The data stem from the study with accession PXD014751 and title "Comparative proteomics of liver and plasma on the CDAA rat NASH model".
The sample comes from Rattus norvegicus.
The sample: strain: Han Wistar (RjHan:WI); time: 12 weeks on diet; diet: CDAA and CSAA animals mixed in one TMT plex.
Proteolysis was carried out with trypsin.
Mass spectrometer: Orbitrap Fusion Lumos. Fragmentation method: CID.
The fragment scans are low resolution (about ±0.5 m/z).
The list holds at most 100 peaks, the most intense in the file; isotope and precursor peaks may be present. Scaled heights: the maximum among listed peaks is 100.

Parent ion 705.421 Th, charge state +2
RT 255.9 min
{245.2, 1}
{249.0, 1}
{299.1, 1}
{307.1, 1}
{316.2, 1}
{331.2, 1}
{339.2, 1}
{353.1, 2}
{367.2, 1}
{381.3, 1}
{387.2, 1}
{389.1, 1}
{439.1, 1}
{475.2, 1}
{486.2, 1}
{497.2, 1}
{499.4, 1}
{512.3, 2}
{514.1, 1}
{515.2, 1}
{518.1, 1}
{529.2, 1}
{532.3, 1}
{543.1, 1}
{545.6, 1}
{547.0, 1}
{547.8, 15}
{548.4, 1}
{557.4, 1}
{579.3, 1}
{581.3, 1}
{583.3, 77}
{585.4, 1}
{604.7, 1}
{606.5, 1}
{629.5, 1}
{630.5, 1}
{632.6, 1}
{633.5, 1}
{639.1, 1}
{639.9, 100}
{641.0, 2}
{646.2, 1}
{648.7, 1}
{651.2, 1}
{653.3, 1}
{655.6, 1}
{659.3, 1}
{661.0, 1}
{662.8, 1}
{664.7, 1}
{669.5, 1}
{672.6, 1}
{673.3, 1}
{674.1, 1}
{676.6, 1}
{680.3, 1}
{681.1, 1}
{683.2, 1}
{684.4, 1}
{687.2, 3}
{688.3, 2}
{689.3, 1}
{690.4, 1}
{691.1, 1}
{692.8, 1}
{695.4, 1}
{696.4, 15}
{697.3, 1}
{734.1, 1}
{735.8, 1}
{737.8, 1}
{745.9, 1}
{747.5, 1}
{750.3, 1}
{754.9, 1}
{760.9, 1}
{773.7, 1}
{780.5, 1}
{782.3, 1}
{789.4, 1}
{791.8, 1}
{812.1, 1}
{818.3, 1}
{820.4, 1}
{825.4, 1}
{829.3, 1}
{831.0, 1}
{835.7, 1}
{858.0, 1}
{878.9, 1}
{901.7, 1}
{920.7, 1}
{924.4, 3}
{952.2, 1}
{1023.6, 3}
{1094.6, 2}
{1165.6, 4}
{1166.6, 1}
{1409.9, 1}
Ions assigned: 924.4 b6, 1023.6 b7 +V, 547.8 b8++ +A, 1165.6 b9 +A, 696.4 parent-H2O++, 1166.6 b9 isotope
Best hit: (tmt)-FGFPFVVAALL (90%)
Mods: a TMT 6/10/11-plex tag on the N-terminus
Molecular formula: C70[13C]4H109N12[15N]O14
Intensity explained: 15%
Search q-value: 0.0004
From protein: 2-oxo-4-hydroxy-4-carboxy-5-ureidoimidazoline decarboxylase (Urad, M0RCU5)
Order not shown by the fragments: F1-V6